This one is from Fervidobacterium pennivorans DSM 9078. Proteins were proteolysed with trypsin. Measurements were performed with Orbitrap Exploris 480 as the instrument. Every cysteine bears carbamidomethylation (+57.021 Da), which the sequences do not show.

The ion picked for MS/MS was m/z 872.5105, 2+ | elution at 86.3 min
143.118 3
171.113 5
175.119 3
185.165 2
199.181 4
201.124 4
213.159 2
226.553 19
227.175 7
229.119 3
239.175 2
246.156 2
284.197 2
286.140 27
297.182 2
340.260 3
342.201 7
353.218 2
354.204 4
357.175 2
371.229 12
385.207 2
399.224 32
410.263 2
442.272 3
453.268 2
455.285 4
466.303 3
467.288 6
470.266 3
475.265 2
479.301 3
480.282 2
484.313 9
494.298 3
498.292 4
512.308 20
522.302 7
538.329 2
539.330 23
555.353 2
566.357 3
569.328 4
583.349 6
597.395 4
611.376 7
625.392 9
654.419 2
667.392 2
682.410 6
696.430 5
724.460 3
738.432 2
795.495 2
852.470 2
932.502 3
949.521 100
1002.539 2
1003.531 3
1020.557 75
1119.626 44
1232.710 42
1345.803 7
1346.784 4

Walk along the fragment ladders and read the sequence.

For precursor m/z 872.5105 and charge 2+: neutral mass 1743.006 Da.

y series from the C-terminal end, starting value H2O + H+ (19.018):
y1 175.119: +156.101 = R
y2 246.156: +71.037 = A
y ion 539.330: +293.174 = a gap (could be H + R, in either order)
y ion 667.392: +128.062 = Q
y ion 738.432: +71.040 = A
y ion 852.470: +114.038 = N
y ion 949.521: +97.051 = P
y ion 1020.557: +71.036 = A
y ion 1119.626: +99.069 = V
y ion 1232.710: +113.084 = L/I
y ion 1345.803: +113.093 = L/I
From the final y ion to the full peptide (MH+): 398.21 = residues not identified by this step

Here is the b series, read from the N-terminus and starting from a proton (1.007):
b2 171.113: +170.106 = a gap (could be A + V, or G + L/I, in either order)
b3 286.140: +115.027 = D
b4 399.224: +113.084 = L/I
b5 512.308: +113.084 = L/I
b6 625.392: +113.084 = L/I
b7 724.460: +99.068 = V
b8 795.495: +71.035 = A

Partial sequence: {170.106}DLLLVAPNAQ{293.174}AR. Each L may be isoleucine.

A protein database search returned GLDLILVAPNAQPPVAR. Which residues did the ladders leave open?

- GL: calculated 170.106, observed 170.106
- PPV: calculated 293.174, observed 293.174
Whole peptide: calculated 1743.004 Da, measured 1743.006.

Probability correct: 0.99
Assignments:
ion	m/z
y1	175.119
y2	246.156
y5	539.330
y6	667.392
y7	738.432
y8	852.470
y9	949.521
y9 2+	475.265
y10	1020.557
y11	1119.626
y12	1232.710
y13	1345.803
b2	171.113
b3	286.140
b4	399.224
b5	512.308
b6	625.392
b7	724.460
b8	795.495
y5-NH3	522.302
y9-NH3	932.502
y10-NH3	1003.531
b5-H2O	494.298
a2	143.118
a4	371.229
a5	484.313
a6	597.395
internal LV-CO	185.165
internal LI-CO	199.181
internal LD-CO	201.124
internal LV	213.159
internal LI	227.175
internal LD	229.119
internal LVA	284.197
internal LIL	340.260
internal LDL	342.201
internal LDLI	455.285